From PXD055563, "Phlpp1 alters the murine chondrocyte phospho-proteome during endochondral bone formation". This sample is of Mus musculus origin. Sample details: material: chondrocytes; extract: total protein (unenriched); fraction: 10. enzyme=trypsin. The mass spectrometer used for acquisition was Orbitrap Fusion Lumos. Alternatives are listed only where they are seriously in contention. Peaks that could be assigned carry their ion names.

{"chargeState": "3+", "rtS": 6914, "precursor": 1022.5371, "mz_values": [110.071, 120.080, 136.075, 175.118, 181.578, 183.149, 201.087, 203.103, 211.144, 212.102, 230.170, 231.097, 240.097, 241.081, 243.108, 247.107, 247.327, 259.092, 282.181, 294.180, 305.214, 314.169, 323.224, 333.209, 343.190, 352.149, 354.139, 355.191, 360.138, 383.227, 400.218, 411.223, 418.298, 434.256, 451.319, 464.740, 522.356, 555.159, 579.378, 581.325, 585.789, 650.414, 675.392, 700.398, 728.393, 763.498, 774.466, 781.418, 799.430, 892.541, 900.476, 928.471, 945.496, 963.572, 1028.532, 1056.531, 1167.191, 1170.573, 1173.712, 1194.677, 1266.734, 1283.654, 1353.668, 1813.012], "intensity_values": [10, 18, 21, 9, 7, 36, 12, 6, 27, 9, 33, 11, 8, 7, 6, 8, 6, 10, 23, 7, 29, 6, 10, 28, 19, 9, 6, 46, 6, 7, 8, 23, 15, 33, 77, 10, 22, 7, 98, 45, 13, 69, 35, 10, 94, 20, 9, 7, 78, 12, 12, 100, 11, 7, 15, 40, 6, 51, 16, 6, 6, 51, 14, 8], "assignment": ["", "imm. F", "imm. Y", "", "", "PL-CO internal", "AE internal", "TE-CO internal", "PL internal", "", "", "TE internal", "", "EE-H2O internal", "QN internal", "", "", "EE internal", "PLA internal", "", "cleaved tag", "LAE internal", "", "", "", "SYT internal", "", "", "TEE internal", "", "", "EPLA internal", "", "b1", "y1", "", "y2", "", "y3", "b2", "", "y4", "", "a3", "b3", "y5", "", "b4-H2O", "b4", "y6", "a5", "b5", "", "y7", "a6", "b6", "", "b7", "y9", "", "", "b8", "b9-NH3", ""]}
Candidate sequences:
1. [TMTpro]-EFFAEQNLSYTEEPLAEIAGAK[TMTpro] - 99%
Modified residues: a TMTpro tag on the N-terminus and a TMTpro tag on K22
Monoisotopic mass: 3064.5890 Da
Error: +0.1 ppm
Share of listed intensity explained: 76%
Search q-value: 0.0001
Taxon: Mus musculus
Neutral mass: 3064.589 Da
Order not fixed by the main ion series: S9-E13, P14-L15